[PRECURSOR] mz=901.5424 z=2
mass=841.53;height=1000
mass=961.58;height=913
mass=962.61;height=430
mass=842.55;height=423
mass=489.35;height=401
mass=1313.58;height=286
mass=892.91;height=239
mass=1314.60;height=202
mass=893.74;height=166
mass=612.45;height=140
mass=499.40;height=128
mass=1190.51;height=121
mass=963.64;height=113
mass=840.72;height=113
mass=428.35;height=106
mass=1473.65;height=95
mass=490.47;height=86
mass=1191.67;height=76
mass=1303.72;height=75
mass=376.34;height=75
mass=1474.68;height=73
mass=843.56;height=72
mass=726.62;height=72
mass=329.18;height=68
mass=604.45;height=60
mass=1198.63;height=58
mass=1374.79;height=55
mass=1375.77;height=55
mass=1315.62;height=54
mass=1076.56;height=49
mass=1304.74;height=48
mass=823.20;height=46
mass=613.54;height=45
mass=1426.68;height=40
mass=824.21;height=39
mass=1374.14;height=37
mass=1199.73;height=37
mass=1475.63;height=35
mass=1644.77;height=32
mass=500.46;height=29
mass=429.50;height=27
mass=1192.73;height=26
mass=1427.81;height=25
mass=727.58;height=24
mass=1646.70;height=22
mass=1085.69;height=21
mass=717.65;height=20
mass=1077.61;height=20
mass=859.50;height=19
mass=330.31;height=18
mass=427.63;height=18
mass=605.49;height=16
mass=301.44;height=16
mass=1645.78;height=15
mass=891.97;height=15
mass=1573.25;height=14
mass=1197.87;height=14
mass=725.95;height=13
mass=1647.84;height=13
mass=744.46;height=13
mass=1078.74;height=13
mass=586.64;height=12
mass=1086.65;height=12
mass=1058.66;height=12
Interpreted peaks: 376.34: y(1), 489.35: y(2), 604.45: y(3), 961.58: y(6), 1076.56: y(7), 1190.51: y(8), 1303.72: y(9), 1374.79: y(10), 1473.65: y(11), 329.18: b(1), 428.35: b(2), 499.40: b(3), 612.45: b(4), 726.62: b(5), 841.53: b(6), 1085.69: b(8), 1198.63: b(9), 1313.58: b(10), 1426.68: b(11), 429.50: b(2)+i, 490.47: y(2)+i, 500.46: b(3)+i, 605.49: y(3)+i, 613.54: b(4)+i, 727.58: b(5)+i, 842.55: b(6)+i, 962.61: y(6)+i, 1077.61: y(7)+i, 1086.65: b(8)+i, 1191.67: y(8)+i, 1199.73: b(9)+i, 1304.74: y(9)+i, 1314.60: b(10)+i, 1375.77: y(10)+i, 1427.81: b(11)+i, 1474.68: y(11)+i
Candidates:
- (+229.16)-VVAINDPFIDLK(+229.16) (confidence 0.99)
Modified residues: a TMT 6/10/11-plex tag on the N-terminus and a TMT 6/10/11-plex tag on K12 | Molecular formula: C79[13C]8H142N16[15N]2O22 | Matched intensity: 82% | Cleavages seen: 10 of 11 | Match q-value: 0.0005 | Protein's organism: Sparus aurata | Precursor neutral mass: 1801.070 Da | Stretches of unproven order: P7-F8

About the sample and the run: The origin of the sample is Sparus aurata. FACS-isolated cells or sperm lysed in SDS; FASP tryptic digestion; TMT 6-plex (whole cell) or 10-plex (nuclear) labelling; SCX or high-pH RP fractionation; nanoLC-MS/MS on LTQ-Orbitrap XL (CID/HCD) or Orbitrap Fusion Lumos (SPS-MS3). The sample was digested using trypsin. Fragmentation mode: CID. MS2 resolution: low (0.5 m/z tolerance).